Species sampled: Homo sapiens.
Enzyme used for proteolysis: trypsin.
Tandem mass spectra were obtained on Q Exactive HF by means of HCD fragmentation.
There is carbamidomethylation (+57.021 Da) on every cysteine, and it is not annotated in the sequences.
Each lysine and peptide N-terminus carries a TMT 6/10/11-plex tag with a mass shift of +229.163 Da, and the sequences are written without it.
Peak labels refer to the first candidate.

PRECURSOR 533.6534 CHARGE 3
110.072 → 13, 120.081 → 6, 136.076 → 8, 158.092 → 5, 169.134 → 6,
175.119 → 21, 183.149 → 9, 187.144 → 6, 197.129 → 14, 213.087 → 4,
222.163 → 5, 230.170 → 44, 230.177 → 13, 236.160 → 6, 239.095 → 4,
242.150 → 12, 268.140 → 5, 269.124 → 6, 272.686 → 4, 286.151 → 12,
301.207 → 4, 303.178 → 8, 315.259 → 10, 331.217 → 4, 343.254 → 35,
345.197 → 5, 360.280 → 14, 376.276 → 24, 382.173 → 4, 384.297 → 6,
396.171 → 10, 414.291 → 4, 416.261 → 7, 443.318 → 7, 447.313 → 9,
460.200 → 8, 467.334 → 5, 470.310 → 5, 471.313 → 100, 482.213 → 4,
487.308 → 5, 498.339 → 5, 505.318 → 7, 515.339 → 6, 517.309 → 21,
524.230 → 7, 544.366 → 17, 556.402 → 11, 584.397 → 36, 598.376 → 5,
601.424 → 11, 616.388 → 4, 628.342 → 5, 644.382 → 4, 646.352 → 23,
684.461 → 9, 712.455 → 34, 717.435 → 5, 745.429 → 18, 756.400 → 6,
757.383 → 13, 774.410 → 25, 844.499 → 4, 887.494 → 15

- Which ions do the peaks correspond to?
  y(1) +R 175.119; y(2) +Q 303.178; y(3) +L 416.261; y(4) +T 517.309; y(5) +E 646.352; y(6) +Q 774.410; y(7) +I 887.494; b(1) +I 343.254; b(2) +Q 471.313; b(3) +L 584.397; b(4) +Q 712.455; y(1)-NH3 158.092; y(2)-NH3 286.151; y(5)-H2O 628.342; y(6)-H2O 756.400; y(6)-NH3 757.383; a(1) 315.259; a(2) 443.318; a(3) 556.402; a(4) 684.461; int(QL) 242.150; intact tag 230.170

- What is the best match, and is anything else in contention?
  {"IQLQIQETLQR": "firm"}

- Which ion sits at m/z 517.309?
  m/z: 517.309 | Ion: y(4) | Description: the last 4 residues (TLQR), charge 1+

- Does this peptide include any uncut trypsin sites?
  None.